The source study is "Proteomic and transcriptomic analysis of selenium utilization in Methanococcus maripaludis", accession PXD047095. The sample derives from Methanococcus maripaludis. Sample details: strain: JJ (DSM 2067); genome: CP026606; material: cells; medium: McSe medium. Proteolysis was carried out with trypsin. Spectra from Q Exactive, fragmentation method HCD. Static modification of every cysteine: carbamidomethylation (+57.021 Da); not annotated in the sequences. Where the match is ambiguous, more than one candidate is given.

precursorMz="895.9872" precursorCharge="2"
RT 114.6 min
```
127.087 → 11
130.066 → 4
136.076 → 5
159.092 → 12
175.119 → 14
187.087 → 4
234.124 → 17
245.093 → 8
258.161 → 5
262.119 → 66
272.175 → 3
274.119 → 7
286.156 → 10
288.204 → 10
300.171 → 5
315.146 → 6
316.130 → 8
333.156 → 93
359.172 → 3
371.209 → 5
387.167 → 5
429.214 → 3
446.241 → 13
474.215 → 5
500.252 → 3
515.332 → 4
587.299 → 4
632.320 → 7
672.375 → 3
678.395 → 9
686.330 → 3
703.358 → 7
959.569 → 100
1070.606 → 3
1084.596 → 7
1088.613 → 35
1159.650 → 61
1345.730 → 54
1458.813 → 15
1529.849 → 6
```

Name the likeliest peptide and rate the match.
#1 NFALWAEPAIYNIIR	0.99

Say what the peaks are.
| m/z | ion |
|---|---|
| 959.569 | y8 |
| 333.156 | b3 |
| 262.119 | b2 |
| 1159.650 | y10 |
| 1345.730 | y11 |
| 1088.613 | y9 |
| 234.124 | a2 |
| 1458.813 | y12 |
| 175.119 | y1 |
| 446.241 | b4 |
| 159.092 | imm(W) |
| 288.204 | y2 |
| 678.395 | y5 |
| 245.093 | b2-NH3 |
| 316.130 | b3-NH3 |
| 632.320 | b5 |
| 703.358 | b6 |
| 1529.849 | y13 |
| 315.146 | b3-H2O |
| 387.167 | WAE internal |
| 300.171 | LW internal |
| 136.076 | imm(Y) |
| 371.209 | ALW internal |
| 515.332 | y4 |
| 500.252 | LWAE internal |
| 272.175 | LW-CO internal |
| 429.214 | b4-NH3 |
| 672.375 | PAIYNI internal |
| 1070.606 | y9-H2O |
| 686.330 | b6-NH3 |

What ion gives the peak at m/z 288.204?
m/z 288.204 is identified as y2, representing the last 2 residues (IR), charge 1+.

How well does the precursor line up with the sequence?
Calculated m/z 895.9830 implies an error of +4.6 ppm.

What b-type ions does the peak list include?
b2, b3, b4, b5 and b6.

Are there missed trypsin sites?
Zero missed sites.